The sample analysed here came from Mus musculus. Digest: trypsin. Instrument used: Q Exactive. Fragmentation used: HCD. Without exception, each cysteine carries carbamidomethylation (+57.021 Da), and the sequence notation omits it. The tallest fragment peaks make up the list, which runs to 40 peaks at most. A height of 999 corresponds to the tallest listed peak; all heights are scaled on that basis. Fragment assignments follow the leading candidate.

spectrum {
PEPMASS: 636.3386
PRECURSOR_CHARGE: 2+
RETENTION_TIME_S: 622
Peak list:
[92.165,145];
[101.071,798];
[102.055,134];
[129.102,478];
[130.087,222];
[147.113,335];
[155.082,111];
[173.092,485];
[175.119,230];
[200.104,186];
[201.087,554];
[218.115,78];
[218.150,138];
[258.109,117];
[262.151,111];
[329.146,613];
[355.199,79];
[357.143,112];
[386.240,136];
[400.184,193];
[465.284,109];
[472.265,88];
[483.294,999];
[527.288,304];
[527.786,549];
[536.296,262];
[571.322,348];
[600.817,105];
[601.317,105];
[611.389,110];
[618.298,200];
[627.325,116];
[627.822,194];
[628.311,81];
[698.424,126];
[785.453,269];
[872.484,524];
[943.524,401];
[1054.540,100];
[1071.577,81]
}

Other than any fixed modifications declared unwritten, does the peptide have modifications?
No reportable modification.

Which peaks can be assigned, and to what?
y5 (483.294) | imm. Q (101.071) | b3 (329.146) | b2 (201.087) | y11-NH3(2+) (527.786) | y9 (872.484) | a2 (173.092) | y1-H2O (129.102) | y10 (943.524) | y1 (147.113) | y11-H2O(2+) (527.288) | y8 (785.453) | y11(2+) (536.296) | y1-NH3 (130.087) | parent-NH3(2+) (627.822) | b4 (400.184) | internal-QA (200.104) | y2 (218.150) | y4 (386.240) | imm. E (102.055) | y7 (698.424) | internal-EQ (258.109) | parent-H2O(2+) (627.325) | y6 (611.389) | y12(2+) isotope (601.317) | y12(2+) (600.817) | y10(2+) (472.265) | y11 (1071.577)

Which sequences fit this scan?
AEQASSSKPPAAK
ID confidence: 99%
Also possible: none